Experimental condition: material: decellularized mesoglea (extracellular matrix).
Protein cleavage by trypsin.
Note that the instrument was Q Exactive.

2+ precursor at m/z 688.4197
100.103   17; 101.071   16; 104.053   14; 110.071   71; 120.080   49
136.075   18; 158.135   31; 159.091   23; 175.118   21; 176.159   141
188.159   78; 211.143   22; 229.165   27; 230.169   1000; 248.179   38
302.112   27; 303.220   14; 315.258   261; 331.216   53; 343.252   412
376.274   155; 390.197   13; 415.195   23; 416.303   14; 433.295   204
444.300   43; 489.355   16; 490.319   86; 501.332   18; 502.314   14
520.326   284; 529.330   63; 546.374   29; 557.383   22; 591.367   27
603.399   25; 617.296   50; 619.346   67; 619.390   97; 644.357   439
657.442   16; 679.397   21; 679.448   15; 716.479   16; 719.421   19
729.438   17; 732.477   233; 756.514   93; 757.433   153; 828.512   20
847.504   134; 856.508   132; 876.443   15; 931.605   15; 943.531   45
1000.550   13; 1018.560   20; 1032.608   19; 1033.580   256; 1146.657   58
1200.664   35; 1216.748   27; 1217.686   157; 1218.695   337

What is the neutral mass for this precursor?
1374.825 Da, calculated as (m/z − 1.00728) × 2.

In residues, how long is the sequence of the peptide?
Number of residues: 8.

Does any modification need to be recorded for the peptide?
Yes, it carries a TMT 6/10/11-plex tag on the N-terminus and a TMT 6/10/11-plex tag on K8.

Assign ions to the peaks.
376.27 y1, 433.30 y2, 520.33 y3, 619.39 y4, 732.48 y5, 847.50 y6, 1033.58 y7, 343.25 b1, 529.33 b2, 644.36 b3, 757.43 b4, 856.51 b5, 943.53 b6, 502.31 y3-H2O, 315.26 a1, 501.33 a2, 828.51 a5, 302.11 internal WD, 415.20 internal WDL, 159.09 Imm-W, 230.17 whole tag

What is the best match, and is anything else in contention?
* [TMT6plex]-IWDLVSGK[TMT6plex] [high, 99%]